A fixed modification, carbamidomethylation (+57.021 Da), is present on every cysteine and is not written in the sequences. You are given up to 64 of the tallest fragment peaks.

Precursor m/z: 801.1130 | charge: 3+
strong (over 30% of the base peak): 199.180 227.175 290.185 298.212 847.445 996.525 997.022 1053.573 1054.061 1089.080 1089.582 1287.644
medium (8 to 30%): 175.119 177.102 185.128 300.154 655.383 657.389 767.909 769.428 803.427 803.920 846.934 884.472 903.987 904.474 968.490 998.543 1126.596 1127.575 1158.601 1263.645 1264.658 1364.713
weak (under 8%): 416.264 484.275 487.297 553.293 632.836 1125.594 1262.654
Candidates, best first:
* LLALGELSAGLTHELNNPAAAAVR: probable, 90%
Share of listed intensity explained: 33%
Cleavages seen: 9 of 23
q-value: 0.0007
Protein's organism: Amycolatopsis mediterranei
Measured neutral mass: 2400.317 Da
Peak annotations: 175.12 y1 | 199.18 a2 | 227.18 b2 | 298.21 b3 | 300.15 int. LGE | 416.26 y4 | 487.30 y5 | 655.38 y7 | 769.43 y8 | 1125.59 y11 | 1126.60 y11+i | 1262.65 y12

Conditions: The sample originates from Amycolatopsis mediterranei S699. Sample details: material: cells. The proteins underwent trypsin digestion. Spectra were acquired on Q Exactive.